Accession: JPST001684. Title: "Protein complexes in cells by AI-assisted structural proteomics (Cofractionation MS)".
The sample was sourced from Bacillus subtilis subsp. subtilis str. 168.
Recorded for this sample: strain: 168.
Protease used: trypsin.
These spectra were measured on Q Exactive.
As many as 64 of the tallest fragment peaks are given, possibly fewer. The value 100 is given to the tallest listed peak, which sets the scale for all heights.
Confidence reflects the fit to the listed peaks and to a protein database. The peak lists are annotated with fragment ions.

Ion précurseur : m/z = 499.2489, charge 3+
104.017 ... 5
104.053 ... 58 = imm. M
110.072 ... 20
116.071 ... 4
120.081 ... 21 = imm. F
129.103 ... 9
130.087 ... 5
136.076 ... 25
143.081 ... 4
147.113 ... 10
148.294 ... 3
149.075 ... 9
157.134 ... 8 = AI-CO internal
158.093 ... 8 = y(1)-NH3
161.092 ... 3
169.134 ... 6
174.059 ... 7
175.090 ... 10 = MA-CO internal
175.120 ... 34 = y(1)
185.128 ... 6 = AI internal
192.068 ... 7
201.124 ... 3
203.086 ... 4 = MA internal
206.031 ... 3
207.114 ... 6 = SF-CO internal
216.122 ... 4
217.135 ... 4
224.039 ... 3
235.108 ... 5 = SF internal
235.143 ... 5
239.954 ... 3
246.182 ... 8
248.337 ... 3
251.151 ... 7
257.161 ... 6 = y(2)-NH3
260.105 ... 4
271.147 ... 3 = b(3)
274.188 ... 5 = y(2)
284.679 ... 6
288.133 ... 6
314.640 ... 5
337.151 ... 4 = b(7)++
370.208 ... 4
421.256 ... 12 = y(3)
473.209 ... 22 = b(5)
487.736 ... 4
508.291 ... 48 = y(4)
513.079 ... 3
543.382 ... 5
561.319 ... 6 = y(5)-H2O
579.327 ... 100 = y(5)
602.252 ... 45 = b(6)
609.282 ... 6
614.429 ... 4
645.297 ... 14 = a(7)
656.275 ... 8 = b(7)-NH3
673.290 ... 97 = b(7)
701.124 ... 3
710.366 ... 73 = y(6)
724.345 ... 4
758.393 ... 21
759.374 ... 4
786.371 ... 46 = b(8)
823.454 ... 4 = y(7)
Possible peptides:
1. GGRSDEAIMASFVR (confidence 99%)
PTMs: none
Calculated monoisotopic mass: 1494.7249 Da
Precursor error: -0.0 ppm
Cleavages seen: 10 of 13
Source protein: Surfactin synthase subunit 1 (srfAA, P27206)
Species: Bacillus subtilis
Order not fixed by the main ion series: G1-R3, S4-D5